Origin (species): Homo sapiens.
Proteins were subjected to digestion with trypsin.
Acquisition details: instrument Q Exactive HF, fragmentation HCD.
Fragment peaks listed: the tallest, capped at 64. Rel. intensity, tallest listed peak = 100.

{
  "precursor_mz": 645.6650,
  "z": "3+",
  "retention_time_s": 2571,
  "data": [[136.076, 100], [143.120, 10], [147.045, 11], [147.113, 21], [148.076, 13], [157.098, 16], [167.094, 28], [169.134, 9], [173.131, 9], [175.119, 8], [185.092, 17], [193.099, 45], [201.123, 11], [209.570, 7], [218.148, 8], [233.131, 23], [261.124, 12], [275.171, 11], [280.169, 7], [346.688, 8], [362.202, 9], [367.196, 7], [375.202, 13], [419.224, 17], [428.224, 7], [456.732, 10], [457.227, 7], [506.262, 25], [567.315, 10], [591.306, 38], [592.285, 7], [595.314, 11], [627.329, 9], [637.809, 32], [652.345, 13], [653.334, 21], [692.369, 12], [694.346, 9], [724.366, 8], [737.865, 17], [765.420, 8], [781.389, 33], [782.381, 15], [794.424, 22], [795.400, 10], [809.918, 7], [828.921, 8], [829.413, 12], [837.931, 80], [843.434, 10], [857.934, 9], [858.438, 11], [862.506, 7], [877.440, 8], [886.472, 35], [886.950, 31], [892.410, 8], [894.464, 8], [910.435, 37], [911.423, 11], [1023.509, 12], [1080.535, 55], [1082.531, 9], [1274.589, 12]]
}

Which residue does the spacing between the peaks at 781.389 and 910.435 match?
That is a gap of 129.046, so it matches glutamate (E) (residue mass 129.043).

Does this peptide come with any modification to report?
Yes. Modification entry: carbamidomethylation on H7.

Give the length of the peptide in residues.
Residue count: 19.

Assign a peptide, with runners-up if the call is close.
YPSLSLH[+57.0215]GIEGAFSGSGAK
Confidence in the match: 0.90

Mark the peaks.
y1 +K 147.113
y2 +A 218.148
y3 +G 275.171
y4 +S 362.202
y5 +G 419.224
y6 +S 506.262
y7 +F 653.334
y8 +A 724.366
y9 +G 781.389
y10 +E 910.435
y11 +I 1023.509
y12 +G 1080.535
y13 +H[+57.0215] 1274.589
y13^2 637.809
y14^2 +L 694.346
y15^2 +S 737.865
y16^2 +L 794.424
y17^2 +S 837.931
y18^3 +P 591.306
b2 +YP 261.124
b7^2 428.224
b8^2 +G 456.732
y2-NH3 201.123
y10-H2O 892.410
y17-H2O^2 828.921
y17-NH3^2 829.413
y18-H2O^2 877.440
b8-H2O 894.464
a2 233.131
PS-CO internal 157.098
PS internal 185.092
Imm-Y 136.076